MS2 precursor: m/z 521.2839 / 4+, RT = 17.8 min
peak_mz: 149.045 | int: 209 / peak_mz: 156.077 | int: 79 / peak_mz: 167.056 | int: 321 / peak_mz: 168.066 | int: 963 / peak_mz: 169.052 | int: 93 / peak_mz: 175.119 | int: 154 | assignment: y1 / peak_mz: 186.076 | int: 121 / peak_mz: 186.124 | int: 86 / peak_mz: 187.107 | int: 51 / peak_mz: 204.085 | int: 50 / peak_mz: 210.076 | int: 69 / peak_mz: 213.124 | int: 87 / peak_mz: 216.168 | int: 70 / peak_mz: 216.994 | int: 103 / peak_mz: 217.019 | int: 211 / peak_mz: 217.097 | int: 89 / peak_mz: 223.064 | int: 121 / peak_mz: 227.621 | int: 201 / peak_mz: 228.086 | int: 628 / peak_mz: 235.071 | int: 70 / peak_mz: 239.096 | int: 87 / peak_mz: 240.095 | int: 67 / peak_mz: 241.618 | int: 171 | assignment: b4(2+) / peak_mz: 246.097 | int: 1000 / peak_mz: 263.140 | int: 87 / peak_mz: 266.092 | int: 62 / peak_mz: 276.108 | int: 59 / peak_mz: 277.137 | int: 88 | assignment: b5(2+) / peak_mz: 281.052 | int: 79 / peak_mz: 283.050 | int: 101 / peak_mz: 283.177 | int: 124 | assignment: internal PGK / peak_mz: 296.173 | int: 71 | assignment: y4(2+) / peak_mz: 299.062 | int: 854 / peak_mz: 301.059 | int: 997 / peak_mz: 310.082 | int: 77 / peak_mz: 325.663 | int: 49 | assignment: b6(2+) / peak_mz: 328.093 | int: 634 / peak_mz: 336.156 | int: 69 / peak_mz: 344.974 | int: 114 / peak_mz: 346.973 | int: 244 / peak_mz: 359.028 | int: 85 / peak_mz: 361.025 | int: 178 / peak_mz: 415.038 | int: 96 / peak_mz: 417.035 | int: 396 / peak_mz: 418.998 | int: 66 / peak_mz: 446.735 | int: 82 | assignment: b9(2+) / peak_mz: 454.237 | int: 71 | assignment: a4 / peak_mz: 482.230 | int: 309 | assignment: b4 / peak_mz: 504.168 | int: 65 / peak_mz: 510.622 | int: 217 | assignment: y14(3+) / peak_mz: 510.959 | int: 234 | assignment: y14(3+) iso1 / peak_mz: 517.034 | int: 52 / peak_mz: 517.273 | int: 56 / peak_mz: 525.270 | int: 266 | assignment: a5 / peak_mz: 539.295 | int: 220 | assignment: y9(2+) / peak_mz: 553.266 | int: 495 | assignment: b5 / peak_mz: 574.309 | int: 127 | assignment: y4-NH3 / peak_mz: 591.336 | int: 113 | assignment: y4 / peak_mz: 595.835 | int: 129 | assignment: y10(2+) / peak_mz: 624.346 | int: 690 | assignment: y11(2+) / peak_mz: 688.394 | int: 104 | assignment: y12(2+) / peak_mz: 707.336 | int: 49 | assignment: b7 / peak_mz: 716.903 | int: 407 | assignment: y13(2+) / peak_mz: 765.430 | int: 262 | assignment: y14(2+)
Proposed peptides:
1. GRMHAPGKGISQSALPYRR, confident
Modified residues: none | Intensity explained: 33% | Cleavages seen: 9 of 18 | Protein's organism: Hermetia illucens

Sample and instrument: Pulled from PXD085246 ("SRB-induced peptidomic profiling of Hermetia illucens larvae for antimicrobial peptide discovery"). Sample species: Hermetia illucens. Sample details: material: whole larvae; time: fifth-instar larvae, 24 h after challenge; treatment: untreated control; extract: 8 M urea lysate, ultrafiltration filtrate (peptides). The peptides were analyzed without enzymatic digestion. Mass spectrometer Q Exactive HF-X, fragmentation HCD.